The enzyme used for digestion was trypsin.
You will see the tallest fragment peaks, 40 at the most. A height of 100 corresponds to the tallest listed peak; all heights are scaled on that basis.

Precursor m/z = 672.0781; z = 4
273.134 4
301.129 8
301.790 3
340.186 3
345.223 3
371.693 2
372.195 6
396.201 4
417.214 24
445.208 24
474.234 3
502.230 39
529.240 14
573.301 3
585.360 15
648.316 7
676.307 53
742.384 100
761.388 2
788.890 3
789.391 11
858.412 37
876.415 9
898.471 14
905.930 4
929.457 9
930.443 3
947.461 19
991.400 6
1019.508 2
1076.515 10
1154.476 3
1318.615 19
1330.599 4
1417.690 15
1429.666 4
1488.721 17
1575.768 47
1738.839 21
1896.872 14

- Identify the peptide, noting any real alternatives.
  HYLDFLSAYSAVNQGHC(cam)HPELVK
ID confidence: near certain, 99%

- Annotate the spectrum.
  - 273.134: a2
- 301.129: b2
- 340.186: int(PEL)
- 396.201: b3-H2O
- 474.234: b8 2+
- 529.240: b4
- 585.360: y5
- 648.316: a5
- 676.307: b5
- 789.391: b6
- 858.412: b7-H2O
- 876.415: b7
- 929.457: b8-H2O
- 947.461: b8
- 1019.508: y8
- 1076.515: y9
- 1318.615: y11
- 1417.690: y12
- 1488.721: y13
- 1575.768: y14
- 1738.839: y15
- 1896.872: y17

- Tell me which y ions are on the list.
  y5, y8, y9, y11, y12, y13, y14, y15 and y17.

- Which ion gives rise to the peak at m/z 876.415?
  You are looking at b7 at m/z 876.415, which corresponds to the first 7 residues (HYLDFLS), charge 1+.

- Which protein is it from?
  Ornithine aminotransferase (SMACR_02234, A0A8S8ZBE3), residues 69 to 91.

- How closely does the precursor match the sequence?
  Expected m/z 672.0774; deviation +1.0 ppm.